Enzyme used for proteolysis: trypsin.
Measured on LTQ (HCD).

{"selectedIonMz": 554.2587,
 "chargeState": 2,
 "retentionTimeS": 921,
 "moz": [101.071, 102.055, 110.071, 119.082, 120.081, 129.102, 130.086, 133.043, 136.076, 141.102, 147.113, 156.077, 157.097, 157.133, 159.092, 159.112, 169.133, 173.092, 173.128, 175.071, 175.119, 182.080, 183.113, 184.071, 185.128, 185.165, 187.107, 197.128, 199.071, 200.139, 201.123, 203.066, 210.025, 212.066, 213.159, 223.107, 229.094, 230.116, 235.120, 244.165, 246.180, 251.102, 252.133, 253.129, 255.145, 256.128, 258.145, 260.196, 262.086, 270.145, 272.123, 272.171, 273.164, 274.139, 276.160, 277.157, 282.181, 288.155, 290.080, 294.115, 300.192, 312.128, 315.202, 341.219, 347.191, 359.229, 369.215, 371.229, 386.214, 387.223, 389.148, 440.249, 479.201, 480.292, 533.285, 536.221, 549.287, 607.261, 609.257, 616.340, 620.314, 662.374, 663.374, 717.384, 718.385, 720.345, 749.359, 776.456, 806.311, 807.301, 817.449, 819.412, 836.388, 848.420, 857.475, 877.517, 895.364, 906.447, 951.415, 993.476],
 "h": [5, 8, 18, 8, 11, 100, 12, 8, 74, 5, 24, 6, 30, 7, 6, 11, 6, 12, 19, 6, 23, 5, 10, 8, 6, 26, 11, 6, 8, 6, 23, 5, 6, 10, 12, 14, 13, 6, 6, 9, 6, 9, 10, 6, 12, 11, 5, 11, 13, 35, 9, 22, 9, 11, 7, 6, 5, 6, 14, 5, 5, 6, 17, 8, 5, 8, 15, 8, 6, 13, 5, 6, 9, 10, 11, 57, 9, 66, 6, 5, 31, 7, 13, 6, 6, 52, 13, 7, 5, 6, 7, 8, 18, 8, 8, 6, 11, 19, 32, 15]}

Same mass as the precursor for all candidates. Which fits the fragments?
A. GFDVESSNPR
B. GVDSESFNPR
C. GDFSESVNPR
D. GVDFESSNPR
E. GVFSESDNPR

Result: B, GVDSESFNPR. The counts of b and y ions that match are 3 for A, 10 for B, 3 for C, 7 for D and 6 for E.

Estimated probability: 0.99
Peak assignments: {"y1": 175.12, "y2": 272.17, "y3": 386.21, "y4": 533.29, "y5": 620.31, "y6": 749.36, "y7": 836.39, "y8": 951.42, "b2": 157.10, "b3": 272.12, "y2-NH3": 255.15, "a2": 129.10, "imm E": 102.06, "imm F": 120.08}